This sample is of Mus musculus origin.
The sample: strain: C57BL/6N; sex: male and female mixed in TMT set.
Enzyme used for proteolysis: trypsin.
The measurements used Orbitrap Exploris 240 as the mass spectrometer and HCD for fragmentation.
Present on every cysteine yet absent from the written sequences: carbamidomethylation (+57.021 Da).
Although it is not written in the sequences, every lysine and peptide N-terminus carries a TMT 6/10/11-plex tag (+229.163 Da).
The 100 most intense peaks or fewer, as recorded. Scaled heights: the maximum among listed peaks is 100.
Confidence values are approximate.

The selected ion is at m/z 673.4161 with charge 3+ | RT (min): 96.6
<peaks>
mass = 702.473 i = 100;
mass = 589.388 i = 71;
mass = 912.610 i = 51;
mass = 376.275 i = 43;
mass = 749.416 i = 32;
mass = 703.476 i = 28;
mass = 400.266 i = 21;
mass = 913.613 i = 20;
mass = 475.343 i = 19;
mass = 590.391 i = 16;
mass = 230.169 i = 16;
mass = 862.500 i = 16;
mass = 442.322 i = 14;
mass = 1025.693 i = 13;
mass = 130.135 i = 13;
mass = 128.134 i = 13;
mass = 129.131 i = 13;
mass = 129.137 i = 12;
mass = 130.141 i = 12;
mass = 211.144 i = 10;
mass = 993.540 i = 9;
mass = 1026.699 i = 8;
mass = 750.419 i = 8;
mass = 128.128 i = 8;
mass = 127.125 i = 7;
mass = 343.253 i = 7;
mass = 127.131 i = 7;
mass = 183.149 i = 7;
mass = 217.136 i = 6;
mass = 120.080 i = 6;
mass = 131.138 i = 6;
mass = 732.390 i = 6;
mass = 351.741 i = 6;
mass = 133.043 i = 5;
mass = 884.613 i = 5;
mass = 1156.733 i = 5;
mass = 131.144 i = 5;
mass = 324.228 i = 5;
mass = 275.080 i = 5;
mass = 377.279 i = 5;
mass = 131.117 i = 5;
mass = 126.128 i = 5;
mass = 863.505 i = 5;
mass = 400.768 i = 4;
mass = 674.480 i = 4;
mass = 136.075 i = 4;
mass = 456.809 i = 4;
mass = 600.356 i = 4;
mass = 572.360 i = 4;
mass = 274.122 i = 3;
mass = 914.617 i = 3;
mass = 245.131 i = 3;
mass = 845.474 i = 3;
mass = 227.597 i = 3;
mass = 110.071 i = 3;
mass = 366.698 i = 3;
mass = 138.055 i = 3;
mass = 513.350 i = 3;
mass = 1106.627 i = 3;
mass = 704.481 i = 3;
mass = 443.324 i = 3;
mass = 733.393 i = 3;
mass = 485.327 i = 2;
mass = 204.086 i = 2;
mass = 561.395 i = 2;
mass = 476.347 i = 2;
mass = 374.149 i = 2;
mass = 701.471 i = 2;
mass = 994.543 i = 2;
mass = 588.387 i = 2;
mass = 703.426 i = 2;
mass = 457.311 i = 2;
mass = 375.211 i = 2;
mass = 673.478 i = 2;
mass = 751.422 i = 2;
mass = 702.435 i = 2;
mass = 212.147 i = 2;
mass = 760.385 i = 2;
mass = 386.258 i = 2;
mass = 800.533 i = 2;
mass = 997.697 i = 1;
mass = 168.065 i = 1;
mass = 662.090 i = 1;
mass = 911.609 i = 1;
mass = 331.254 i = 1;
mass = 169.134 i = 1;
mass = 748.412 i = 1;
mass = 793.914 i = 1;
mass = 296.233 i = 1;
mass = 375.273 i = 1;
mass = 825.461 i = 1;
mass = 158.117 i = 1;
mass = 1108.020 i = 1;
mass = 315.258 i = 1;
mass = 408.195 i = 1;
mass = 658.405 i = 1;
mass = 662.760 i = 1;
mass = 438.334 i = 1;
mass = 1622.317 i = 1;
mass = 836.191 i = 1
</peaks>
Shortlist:
1. IVFIPLLMLCNVK - very high
Theoretical neutral mass: 2017.2238 Da
Mass error: +1.3 ppm
Backbone bonds with an ion: 10 of 12
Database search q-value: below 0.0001
Protein match: Equilibrative nucleoside transporter 1 (Slc29a1, Q9JIM1)
Residues: 369-381
Observed mass: 2017.226 Da
Order taken from the database: P5-L6, C10-N11
Annotated peaks: y1 (376.275), y2 (475.343), y4 (749.416), y4(2+) (375.211), y5 (862.500), y6 (993.540), y7 (1106.627), b1 (343.253), b2 (442.322), b3 (589.388), b4 (702.473), b6 (912.610), b7 (1025.693), b8 (1156.733), y3-NH3 (572.360), y4-NH3 (732.390), y4-NH3(2+) (366.698), y5-NH3 (845.474), a1 (315.258), a3 (561.395), a4 (674.480), a6 (884.613), a7 (997.697), internal-IP-CO (183.149), internal-IP (211.144), internal-LM-CO (217.136), internal-LM (245.131), internal-LC (274.122), internal-CN (275.080), internal-IPL (324.228), internal-CNV (374.149), imm(F) (120.080), imm(C(cam)) (133.043), tag ion (230.169), reporter (126.128), reporter (127.125), reporter (127.131), reporter (128.128), reporter (128.134), reporter (129.131), reporter (129.137), reporter (130.135), reporter (130.141), reporter (131.138), reporter (131.144), internal-IP isotope (212.147), y1 isotope (377.279), b2 isotope (443.324), y2 isotope (476.347), b3 isotope (590.391), b4 isotope (703.476), b4 2nd isotope (704.481), y4-NH3 isotope (733.393), y4 isotope (750.419), y4 2nd isotope (751.422), y5 isotope (863.505), b6 isotope (913.613), b6 2nd isotope (914.617), y6 isotope (994.543), b7 isotope (1026.699)